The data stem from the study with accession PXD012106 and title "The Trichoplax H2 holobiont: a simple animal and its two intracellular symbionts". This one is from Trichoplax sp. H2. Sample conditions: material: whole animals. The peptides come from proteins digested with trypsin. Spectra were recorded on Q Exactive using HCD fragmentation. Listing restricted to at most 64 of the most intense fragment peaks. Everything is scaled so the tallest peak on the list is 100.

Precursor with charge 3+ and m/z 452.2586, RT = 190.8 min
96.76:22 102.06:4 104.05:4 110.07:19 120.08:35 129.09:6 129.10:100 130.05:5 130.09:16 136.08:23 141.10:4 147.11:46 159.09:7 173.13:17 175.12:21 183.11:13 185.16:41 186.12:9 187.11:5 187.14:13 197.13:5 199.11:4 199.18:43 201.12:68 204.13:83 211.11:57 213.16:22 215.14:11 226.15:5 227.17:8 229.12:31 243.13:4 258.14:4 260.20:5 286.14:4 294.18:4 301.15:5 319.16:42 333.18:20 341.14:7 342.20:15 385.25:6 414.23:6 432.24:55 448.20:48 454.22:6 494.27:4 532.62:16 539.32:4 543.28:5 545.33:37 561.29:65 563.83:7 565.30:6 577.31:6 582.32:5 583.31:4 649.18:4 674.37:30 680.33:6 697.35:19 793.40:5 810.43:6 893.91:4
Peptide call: DLKPENLLLDGK
Match confidence: 0.99
Mods: none
Calculated mass: 1353.7504 Da
Precursor mass error: +2.6 ppm
Matched intensity: 58%
Bonds covered: 8 of 11
Protein: non-specific serine/threonine protein kinase (TRIADDRAFT_49700, B3RLT4)
Residues: 133-144
Measured neutral mass: 1353.754 Da
Residues whose order the peaks leave open: D1-L2, K3-E5
Fragment ions: imm(E) = 102.06, y1-H2O = 129.10, y1-NH3 = 130.09, y1 = 147.11, y2-H2O = 186.12, y2-NH3 = 187.11, internal-LL-CO = 199.18, a2 = 201.12, y2 = 204.13, b2-H2O = 211.11, internal-KP = 226.15, internal-LL = 227.17, b2 = 229.12, internal-LDG = 286.14, y3-H2O = 301.15, y3 = 319.16, internal-PEN = 341.14, internal-LLD = 342.20, y4-H2O = 414.23, y4 = 432.24, y5 = 545.33, y10²⁺ = 563.83, b5-H2O = 565.30, b5 = 583.31, b6-NH3 = 680.33, b6 = 697.35, b7-NH3 = 793.40, b7 = 810.43